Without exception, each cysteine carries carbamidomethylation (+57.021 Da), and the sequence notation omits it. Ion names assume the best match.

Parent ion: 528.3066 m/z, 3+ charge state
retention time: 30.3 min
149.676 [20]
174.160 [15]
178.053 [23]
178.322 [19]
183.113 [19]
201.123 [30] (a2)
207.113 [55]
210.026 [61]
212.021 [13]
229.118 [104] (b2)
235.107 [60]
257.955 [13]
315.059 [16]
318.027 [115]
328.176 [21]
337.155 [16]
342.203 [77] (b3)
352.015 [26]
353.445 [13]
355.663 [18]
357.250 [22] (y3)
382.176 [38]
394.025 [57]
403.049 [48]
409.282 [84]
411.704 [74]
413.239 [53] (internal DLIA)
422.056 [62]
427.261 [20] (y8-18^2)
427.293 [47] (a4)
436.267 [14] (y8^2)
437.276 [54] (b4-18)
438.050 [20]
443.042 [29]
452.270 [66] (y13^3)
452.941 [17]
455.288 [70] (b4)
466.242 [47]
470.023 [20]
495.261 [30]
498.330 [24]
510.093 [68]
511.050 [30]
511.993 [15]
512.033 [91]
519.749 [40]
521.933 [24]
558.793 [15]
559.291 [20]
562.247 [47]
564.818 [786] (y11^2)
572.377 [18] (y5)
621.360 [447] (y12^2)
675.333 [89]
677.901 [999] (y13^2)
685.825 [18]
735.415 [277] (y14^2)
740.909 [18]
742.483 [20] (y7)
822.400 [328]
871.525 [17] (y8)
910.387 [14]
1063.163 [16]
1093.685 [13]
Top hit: LDLIAGEEGLSKPIK (0.99)
Formula: C71H123N17O23
Intensity explained: 62%
Bond coverage: 8 of 14
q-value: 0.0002
From protein: HPr kinase/phosphorylase (hprK, P60700)
Organism: Staphylococcus aureus
Measured neutral mass: 1581.898 Da

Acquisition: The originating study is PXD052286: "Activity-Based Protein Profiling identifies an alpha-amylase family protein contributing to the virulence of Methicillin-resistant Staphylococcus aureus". The sample was prepared from Staphylococcus aureus. Activity-based protein profiling was used to find active retaining glycosidases in methicillin-resistant Staphylococcus aureus as possible drug targets. Live USA300 JE2 cells were labelled with a cocktail of three biotinylated glycosidase probes or with DMSO vehicle, in three biological replicates, and the probe-bound proteins were enriched on streptavidin and identified by LC-MS/MS. Candidate enzymes were then tested by CRISPRi silencing for growth, biofilm formation and virulence. Sample conditions: strain: USA300 JE2; material: cells; medium: tryptic soy agar with 100 mM MgCl2; time: 24 h growth; extract: streptavidin enrichment of probe-labelled proteins. Peptides were generated by digestion with trypsin. MS2 spectra: CID, acquired on LTQ Orbitrap.